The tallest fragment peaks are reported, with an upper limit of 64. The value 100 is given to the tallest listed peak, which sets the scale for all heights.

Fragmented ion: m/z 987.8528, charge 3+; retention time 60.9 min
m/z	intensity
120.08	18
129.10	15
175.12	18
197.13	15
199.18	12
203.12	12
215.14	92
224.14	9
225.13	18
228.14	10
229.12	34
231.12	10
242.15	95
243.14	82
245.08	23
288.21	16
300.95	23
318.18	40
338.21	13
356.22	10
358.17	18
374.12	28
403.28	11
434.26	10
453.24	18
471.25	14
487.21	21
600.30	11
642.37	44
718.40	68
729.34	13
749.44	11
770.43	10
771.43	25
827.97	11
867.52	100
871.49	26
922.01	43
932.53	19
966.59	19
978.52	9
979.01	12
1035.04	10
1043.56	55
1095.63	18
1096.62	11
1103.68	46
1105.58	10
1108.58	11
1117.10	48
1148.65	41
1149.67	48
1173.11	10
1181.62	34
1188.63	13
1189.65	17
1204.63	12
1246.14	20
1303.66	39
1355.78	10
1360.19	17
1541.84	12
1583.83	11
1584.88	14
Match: EIIDEEFNETSLGEFLEVPKPQEIR (confidence 0.90)
Mods: none
Elemental formula: C132H205N31O46
Mass error: +24.0 ppm
Backbone bonds with an ion: 17 of 24
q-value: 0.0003
Organism: Carnobacterium divergens
Stretches of unproven order: E1-I2, N8-E9, G13-E14, F15-L16, P19-K20, P21-E23
Peak annotations: 175.12 is y1; 288.21 is y2; 642.37 is y5; 867.52 is y7; 434.26 is y7²⁺; 966.59 is y8; 1095.63 is y9; 1355.78 is y11; 1541.84 is y13; 771.43 is y13²⁺; 827.97 is y14²⁺; 871.49 is y15²⁺; 922.01 is y16²⁺; 1043.56 is y18²⁺; 1117.10 is y19²⁺; 1181.62 is y20²⁺; 1246.14 is y21²⁺; 1303.66 is y22²⁺; 1360.19 is y23²⁺; 243.14 is b2; 356.22 is b3; 471.25 is b4; 600.30 is b5; 729.34 is b6; 1035.04 is y18-NH3²⁺; 1108.58 is y19-NH3²⁺; 1173.11 is y20-NH3²⁺; 225.13 is b2-H2O; 338.21 is b3-H2O; 453.24 is b4-H2O; 215.14 is a2; 197.13 is internal VP; 229.12 is internal ID; 245.08 is internal DE; 358.17 is internal IDE; 374.12 is internal DEE; 487.21 is internal IDEE; 120.08 is imm. F

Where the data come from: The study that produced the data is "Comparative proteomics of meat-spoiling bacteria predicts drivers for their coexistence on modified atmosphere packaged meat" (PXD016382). The sample: material: bacterial cells; medium: meat simulation medium; time: exponential growth phase. Digestion of the proteins employed trypsin. Measured on Q Exactive HF-X (HCD).